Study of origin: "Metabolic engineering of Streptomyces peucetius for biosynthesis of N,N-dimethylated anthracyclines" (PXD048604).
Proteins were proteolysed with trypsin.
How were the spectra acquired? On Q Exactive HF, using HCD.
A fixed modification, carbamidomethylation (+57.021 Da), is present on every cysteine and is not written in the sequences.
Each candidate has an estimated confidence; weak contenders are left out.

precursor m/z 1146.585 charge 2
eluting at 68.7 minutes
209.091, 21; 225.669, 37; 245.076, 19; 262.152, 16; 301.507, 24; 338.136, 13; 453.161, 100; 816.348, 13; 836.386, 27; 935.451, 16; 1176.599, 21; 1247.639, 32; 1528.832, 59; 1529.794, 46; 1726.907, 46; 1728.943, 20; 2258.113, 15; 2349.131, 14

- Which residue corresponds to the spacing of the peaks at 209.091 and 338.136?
  A residue mass of 129.043, that of glutamate (E), matches the observed gap of 129.045.

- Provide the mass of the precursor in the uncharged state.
  (m/z − 1.00728) × 2 = 2291.155 Da.

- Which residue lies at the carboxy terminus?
  Arginine (R)

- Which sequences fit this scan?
  [Gln->pyro-Glu]-QPEDLPTPALAQIVCTLAESR, 0.99

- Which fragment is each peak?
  {"262.15": "y2", "836.39": "y7", "935.45": "y8", "1176.60": "y10", "1247.64": "y11", "1528.83": "y14", "1726.91": "y16", "209.09": "b2", "338.14": "b3", "453.16": "b4", "245.08": "ED internal"}